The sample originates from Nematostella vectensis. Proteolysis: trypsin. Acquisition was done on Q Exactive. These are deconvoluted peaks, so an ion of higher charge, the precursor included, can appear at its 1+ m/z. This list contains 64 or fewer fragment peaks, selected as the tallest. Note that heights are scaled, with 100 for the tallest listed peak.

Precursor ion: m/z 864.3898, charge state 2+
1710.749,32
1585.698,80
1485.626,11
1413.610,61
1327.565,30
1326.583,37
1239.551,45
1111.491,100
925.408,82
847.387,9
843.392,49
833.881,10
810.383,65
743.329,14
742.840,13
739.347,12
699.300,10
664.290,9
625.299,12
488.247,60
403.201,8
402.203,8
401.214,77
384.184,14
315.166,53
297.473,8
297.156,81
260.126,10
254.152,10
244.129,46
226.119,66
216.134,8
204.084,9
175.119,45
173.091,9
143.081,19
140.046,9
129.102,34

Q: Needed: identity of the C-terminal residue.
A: The residue is arginine (R).

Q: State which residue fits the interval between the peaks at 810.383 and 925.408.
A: Observed 115.025, residue mass 115.027, matched to aspartate (D).

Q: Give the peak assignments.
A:
- 143.081: b1
- 173.091: int TA
- 175.119: y1
- 216.134: a2
- 226.119: b2-18
- 244.129: b2
- 260.126: int TAS
- 297.156: b3-18
- 315.166: b3
- 384.184: b4-18
- 401.214: y3
- 402.203: b4
- 488.247: y4
- 625.299: y5
- 664.290: b12^2
- 739.347: y6
- 810.383: y7
- 925.408: y8
- 1111.491: y9
- 1239.551: y10
- 1326.583: y11
- 1327.565: b12
- 1413.610: y12
- 1585.698: y14

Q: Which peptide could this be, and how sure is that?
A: (+43.01)-VTASSQWDANHSPER 90%